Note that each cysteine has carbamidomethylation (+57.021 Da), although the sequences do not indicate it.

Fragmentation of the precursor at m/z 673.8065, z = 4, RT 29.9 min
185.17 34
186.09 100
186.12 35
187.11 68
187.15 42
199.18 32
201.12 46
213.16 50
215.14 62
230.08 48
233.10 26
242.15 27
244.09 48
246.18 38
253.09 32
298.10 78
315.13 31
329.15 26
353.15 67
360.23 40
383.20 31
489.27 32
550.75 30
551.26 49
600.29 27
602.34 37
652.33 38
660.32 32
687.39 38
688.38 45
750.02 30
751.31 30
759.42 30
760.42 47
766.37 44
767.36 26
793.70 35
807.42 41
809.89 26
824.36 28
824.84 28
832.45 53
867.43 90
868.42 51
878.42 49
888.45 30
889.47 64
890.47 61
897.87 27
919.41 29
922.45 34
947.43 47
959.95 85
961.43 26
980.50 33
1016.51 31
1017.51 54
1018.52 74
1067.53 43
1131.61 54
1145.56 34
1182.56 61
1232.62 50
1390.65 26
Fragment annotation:
y2 +VK: 246.18
y3 +N: 360.23
y4 +E: 489.27
y5 +Y: 652.33
y6 +N: 766.37
y7 +T: 867.43
y8 +L: 980.50
y9 +S: 1067.53
y10 +D: 1182.56
y11^2 +H: 660.32
y12 +A: 1390.65
y14^2 +DI: 809.89
y15^2 +H: 878.42
y16^2 +Y: 959.95
b2 +AN: 186.09
b3 +E: 315.13
b3-NH3: 298.10
int DNV: 329.15
Sequence: ANEMDNVYHDIAHDSLTNYENVK [99%]
Modified residues: none | Error: +3.6 ppm | Share of listed intensity explained: 32% | Bond coverage: 16 of 22 | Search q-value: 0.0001 | Observed mass: 2691.197 Da

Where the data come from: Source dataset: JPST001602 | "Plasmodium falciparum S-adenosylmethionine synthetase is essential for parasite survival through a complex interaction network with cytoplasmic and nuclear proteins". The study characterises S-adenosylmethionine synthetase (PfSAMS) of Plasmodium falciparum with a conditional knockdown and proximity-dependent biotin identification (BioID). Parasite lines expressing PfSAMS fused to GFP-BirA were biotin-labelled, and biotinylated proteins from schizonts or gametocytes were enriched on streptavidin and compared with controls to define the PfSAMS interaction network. Conditions of this sample: organism: Plasmodium falciparum; strain: NF54; extract: streptavidin pull-down of biotinylated proteins; method: nanoLC-MS/MS Orbitrap Exploris 480 DDA positive mode. Cleaved with trypsin. How were the ions fragmented? By HCD.